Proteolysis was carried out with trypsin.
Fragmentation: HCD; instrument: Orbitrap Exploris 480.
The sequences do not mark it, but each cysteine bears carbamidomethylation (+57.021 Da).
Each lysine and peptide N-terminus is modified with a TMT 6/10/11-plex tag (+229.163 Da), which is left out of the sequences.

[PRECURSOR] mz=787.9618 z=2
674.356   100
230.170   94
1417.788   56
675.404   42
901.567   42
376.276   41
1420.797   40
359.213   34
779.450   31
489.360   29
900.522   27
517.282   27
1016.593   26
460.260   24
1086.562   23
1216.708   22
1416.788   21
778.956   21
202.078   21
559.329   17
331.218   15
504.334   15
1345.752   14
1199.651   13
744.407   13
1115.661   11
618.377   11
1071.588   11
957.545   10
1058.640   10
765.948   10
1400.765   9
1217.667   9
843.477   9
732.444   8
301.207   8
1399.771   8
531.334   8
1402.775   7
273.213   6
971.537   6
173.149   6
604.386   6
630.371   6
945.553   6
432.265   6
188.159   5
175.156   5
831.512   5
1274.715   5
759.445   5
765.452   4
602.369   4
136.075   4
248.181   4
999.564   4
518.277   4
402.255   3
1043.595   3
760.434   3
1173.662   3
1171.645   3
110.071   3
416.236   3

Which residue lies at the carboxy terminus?
Lysine, i.e. K.

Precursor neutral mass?
Taking the proton mass 1.00728 off the m/z and then multiplying by 2 gives 1573.909 Da.

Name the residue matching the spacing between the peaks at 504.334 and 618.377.
Between the peaks lies a gap of 114.043, matching asparagine (N), for which the residue mass is 114.043.

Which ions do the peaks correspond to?
230.170 is tag ion, 331.218 is a1, 359.213 is b1, 376.276 is y1, 432.265 is a2, 460.260 is b2, 504.334 is y2, 531.334 is a3, 559.329 is b3, 618.377 is y3, 674.356 is b4, 675.404 is y4, 778.956 is precursor-H2O 2+, 779.450 is precursor-NH3 2+, 900.522 is b6, 901.567 is y6, 957.545 is b7, 999.564 is y7-NH3, 1016.593 is y7, 1043.595 is a8, 1071.588 is b8, 1115.661 is y8, 1171.645 is a9, 1199.651 is b9, 1216.708 is y9

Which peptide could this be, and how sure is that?
ETVDILGNQK
Certainty: 99%

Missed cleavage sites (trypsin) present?
No missed sites.